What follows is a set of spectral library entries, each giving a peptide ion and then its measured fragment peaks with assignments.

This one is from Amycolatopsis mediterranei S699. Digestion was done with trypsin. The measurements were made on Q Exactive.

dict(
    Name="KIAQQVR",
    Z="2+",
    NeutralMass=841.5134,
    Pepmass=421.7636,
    ms2=[(70.066, 66), (72.081, 35, "immonium V"), (74.061, 53), (84.081, 1000, "immonium K-NH3"), (85.065, 19), (86.097, 111, "immonium L/I"), (101.071, 12, "immonium Q"), (101.108, 89, "a1"), (102.092, 15), (110.071, 15), (112.087, 11, "immonium R-NH3"), (129.102, 911), (154.086, 56), (158.093, 17, "y1-NH3"), (172.096, 10), (175.119, 127, "y1"), (197.129, 38), (197.165, 215), (206.948, 11), (208.241, 20), (208.264, 53), (214.191, 21, "a2"), (224.175, 39, "b2-H2O"), (225.160, 38, "b2-NH3"), (242.186, 52, "b2"), (242.660, 16), (246.156, 65), (274.188, 20, "y2"), (288.191, 53), (328.160, 18, "int(AQQ)"), (345.864, 13), (368.193, 11), (379.256, 16), (384.208, 14), (385.219, 12, "y3-NH3"), (402.246, 42, "y3"), (404.182, 19), (413.248, 92, "precursor-NH3 2+"), (440.239, 13), (472.251, 12), (473.253, 37), (510.747, 21), (530.302, 88, "y4"), (601.341, 891, "y5"), (714.295, 16), (714.425, 318, "y6"), (724.405, 39)]
)
Estimated probability: 0.99

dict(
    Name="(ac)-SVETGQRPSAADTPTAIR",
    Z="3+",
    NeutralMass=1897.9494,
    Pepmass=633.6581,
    ms2=[(167.081, 17), (175.119, 122, "y1"), (178.052, 109), (183.112, 58), (187.145, 22), (201.122, 143, "a2"), (210.025, 67), (211.107, 580, "b2-H2O"), (213.087, 25, "int(ET-H2O)"), (217.081, 22, "int(DT)"), (229.118, 381, "b2"), (229.142, 20), (231.097, 23, "int(ET)"), (279.174, 103, "y5 2+"), (320.692, 23, "y6-H2O 2+"), (330.163, 27, "a3"), (342.186, 21, "int(GQR)"), (358.161, 176, "b3"), (359.242, 21, "y3"), (441.198, 18, "b4-H2O"), (443.236, 33, "int(TGQR)"), (459.210, 31, "b4"), (460.288, 53, "y4"), (557.339, 368, "y5"), (614.363, 28), (624.812, 20), (628.340, 84, "y12 2+"), (658.388, 382, "y6"), (692.367, 83, "y13 2+"), (692.873, 103, "y13 2+ 13C"), (699.366, 24), (711.877, 47, "y14-H2O 2+"), (720.881, 608, "y14 2+"), (749.397, 48), (762.398, 126, "y15-H2O 2+"), (771.404, 1000, "y15 2+"), (773.419, 112, "y7"), (783.367, 74, "b7-NH3"), (796.890, 21), (800.381, 57, "b7"), (809.392, 25), (813.926, 24), (817.908, 34), (818.418, 52), (826.922, 289, "y16-H2O 2+"), (827.422, 331, "y8-NH3"), (835.924, 550, "y16 2+"), (844.449, 30, "y8"), (884.414, 113), (885.429, 33), (915.483, 24, "y9"), (995.446, 73), (1013.458, 59), (1053.444, 25), (1099.579, 171, "y11"), (1100.566, 85)]
)
Estimated probability: 0.99